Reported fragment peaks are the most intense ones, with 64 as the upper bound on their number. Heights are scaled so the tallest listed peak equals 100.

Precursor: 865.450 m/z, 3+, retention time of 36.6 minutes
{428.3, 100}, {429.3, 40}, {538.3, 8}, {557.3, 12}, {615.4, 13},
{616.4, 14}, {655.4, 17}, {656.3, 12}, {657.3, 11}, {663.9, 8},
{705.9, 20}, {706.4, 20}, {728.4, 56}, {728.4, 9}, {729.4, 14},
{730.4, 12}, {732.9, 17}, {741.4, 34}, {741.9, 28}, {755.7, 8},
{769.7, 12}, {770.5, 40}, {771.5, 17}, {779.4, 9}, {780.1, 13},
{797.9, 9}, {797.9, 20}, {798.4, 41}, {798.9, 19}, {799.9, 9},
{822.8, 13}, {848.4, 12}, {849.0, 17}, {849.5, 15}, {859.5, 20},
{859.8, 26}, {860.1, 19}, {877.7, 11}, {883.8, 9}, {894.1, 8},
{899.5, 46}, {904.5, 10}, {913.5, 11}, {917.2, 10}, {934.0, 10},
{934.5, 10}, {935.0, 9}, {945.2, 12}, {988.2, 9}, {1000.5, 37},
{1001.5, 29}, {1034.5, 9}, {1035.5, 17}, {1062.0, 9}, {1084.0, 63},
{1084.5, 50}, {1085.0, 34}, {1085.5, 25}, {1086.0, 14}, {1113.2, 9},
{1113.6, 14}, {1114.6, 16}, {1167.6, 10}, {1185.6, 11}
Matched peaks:
y4: 428.3
y6 +QV: 655.4
y7 +D: 770.5
y8 +E: 899.5
y9 +T: 1000.5
y10 +L: 1113.6
y10++: 557.3
y17++: 934.5
b5: 615.4
b6 +L: 728.4
b12++: 705.9
b13++ +A: 741.4
b14++ +L: 797.9
b15++ +T: 848.4
b19++: 1084.0
b18++ or b9-NH3: 1034.5
precursor-H2O+++: 859.8
y4 iso1: 429.3
y7 iso1: 771.5
y9 iso1: 1001.5
Best hit: IKNVC[+57.0215]LPPEMEVALTEDQVPALK
Posterior probability: 99%
Alternatives: none in contention
Mods: carbamidomethylation on C5 | Backbone bonds with an ion: 9 of 22 | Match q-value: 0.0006 | From protein: Microtubule-associated protein 4 (MAP4, P27816) | Location: 531-553 | Measured neutral mass: 2593.328 Da

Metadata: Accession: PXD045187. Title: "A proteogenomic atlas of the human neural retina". The biological material was derived from Homo sapiens. Conditions of this sample: material: neural retina; clinical group: healthy (no visual impairment). Digestion protease: chymotrypsin. Spectra were acquired on timsTOF Pro 2. Low-resolution MS/MS; allow 0.5 m/z on fragment masses.